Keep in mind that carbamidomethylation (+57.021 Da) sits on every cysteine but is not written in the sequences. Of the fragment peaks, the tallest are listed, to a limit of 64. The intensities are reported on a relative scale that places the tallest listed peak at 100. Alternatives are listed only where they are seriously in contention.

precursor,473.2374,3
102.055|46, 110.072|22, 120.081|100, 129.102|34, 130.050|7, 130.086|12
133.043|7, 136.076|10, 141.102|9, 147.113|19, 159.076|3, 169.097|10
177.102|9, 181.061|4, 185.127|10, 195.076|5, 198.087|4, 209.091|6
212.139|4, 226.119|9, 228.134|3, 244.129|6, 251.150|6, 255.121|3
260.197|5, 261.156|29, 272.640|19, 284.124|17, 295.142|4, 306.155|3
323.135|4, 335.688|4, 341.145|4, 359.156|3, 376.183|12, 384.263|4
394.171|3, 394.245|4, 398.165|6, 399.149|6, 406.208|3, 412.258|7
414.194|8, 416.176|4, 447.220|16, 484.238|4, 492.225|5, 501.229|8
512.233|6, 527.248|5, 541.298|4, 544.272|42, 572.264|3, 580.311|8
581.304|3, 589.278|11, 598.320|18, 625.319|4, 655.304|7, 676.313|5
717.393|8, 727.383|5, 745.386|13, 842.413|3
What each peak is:
ion	m/z
imm(E)	102.06
imm(F)	120.08
y1-H2O	129.10
y1-NH3	130.09
int. PA-CO	141.10
y1	147.11
int. GT	159.08
int. PA	169.10
b2	212.14
y2-NH3	244.13
y2	261.16
y5++	272.64
int. PAD	284.12
y3-NH3	359.16
y3	376.18
a4	384.26
b4-H2O	394.25
int. PADN	398.17
b4	412.26
y4	447.22
y5-NH3	527.25
b5	541.30
y5	544.27
b6-H2O	580.31
b6	598.32
y6-H2O	655.30
a7	717.39
b7-H2O	727.38
b7	745.39
Proposed peptide: (+26)-KGTVEGFEPADNK
Est. probability: 0.70
Close rivals: none
Precursor neutral mass: 1416.690 Da

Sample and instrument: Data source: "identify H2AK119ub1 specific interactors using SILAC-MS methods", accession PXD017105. In terms of species, the sample is from Homo sapiens. SILAC-labelled 293T nuclear extract; pull-down with biotinylated H2A or H2AK119ub1 mononucleosomes on streptavidin beads; light and heavy eluates combined, in-gel digested; nano-LC-MS/MS on Easy nLC 1000 with Q Exactive. Conditions of this sample: strain: HEK293T; material: nuclear extract pull-down; extract: mononucleosome pull-down, in-gel digest; bait: H2AK119ub1 mononucleosome and unmodified H2A mononucleosome mixed. The proteins were cleaved with trypsin. Tandem mass spectra were obtained on Q Exactive by means of HCD fragmentation.